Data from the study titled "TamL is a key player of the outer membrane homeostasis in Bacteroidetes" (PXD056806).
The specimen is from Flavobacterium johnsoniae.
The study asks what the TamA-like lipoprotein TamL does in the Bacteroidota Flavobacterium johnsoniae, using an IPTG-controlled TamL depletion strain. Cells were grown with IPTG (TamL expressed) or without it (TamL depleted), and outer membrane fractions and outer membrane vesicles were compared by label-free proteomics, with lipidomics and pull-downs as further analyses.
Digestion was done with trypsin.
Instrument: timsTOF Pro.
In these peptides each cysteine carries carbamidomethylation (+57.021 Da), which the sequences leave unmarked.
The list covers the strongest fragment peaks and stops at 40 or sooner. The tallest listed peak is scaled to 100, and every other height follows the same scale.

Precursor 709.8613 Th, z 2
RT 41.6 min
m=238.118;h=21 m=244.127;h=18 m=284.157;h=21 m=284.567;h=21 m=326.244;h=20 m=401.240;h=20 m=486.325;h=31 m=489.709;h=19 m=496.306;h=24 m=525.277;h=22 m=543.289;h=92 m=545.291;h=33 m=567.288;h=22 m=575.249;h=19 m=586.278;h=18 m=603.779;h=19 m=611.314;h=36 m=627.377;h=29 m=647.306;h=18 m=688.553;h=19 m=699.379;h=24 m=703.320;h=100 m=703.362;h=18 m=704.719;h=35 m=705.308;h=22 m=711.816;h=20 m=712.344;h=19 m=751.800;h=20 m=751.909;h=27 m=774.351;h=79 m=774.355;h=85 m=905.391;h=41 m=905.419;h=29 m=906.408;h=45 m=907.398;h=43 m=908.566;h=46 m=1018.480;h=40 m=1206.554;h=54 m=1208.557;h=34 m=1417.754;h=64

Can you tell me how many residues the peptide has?
13 residues in total.

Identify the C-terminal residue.
K (lysine).

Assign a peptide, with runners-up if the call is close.
- VISTLMACPQGNK (prob. 99%)

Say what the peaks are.
ion	m/z
y6	703.320
y5	543.289
y7	774.355
y11	1206.554
y8	905.391
y9	1018.480
b5-H2O	496.306
b4	401.240
y11^2	603.779
y2-NH3	244.127

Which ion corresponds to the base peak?
m/z: 703.320 | Ion: y6 | Description: the last 6 residues (CPQGNK), charge 1+

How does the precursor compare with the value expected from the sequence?
The deviation from the calculated m/z of 709.8602 is +1.6 ppm.

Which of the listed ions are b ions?
b4.

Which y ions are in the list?
y5, y6, y7, y8, y9 and y11.